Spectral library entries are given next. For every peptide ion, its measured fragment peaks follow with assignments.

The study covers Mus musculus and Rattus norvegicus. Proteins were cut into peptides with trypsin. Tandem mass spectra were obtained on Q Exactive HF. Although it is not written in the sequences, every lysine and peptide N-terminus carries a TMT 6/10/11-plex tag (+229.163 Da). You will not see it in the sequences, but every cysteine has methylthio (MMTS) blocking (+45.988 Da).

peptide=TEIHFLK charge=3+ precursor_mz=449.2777
110.071 100 Imm-H
120.080 26 Imm-F
136.075 1
138.127 1
142.086 1
149.023 1
159.112 3
166.060 3
173.149 1
176.159 4
188.159 3
218.149 1
230.157 1
230.169 31 cleaved tag
233.163 3
238.154 1
244.164 1
248.179 1
251.149 2 int. IH
256.164 20
257.138 3 int. HF-CO
259.195 1
285.133 4 int. HF
287.190 8
303.221 7 a1
313.205 1
324.226 2
330.233 5
331.216 16 b1
333.709 1
341.706 11
343.252 4
355.703 28 b4++
358.227 8
369.248 2
376.273 34 y1
378.252 5
387.245 7 y4++
388.237 1
414.257 1
415.248 15
416.229 1
425.786 1
427.509 1
429.237 3 b5++
432.263 20 a2
434.792 12
442.247 3 b2-H2O
460.258 69 b2
488.353 3
489.357 45 y2
500.337 8
528.332 17
545.347 15 a3
572.341 3
573.342 63 b3
596.356 2
613.420 2
636.425 43 y3
641.416 8
682.404 3 a4
710.397 9 b4
Certainty: confident

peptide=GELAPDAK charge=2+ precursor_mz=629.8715
110.071 3
116.070 2
136.075 2
173.149 4
175.118 5
176.159 2
186.152 5
187.070 3 int. DA
188.159 17
213.085 6 int. PD
218.148 3
229.165 3
230.169 100 cleaved tag
242.148 3
259.195 11 a1
284.123 4 int. APD
287.189 23 b1
343.251 6
345.472 3
376.273 21 y1
388.237 53 a2
416.232 85 b2
447.310 88 y2
501.321 23 a3
529.314 44 b3
550.852 11
572.358 5 a4
600.352 53 b4
621.367 5
659.389 55 y4
671.308 4
730.425 17 y5
785.660 4
789.353 4
812.432 45 b6
843.512 14 y6
853.545 5
865.965 6
867.465 15
1100.607 17
1101.613 20
1104.615 23
Certainty: confident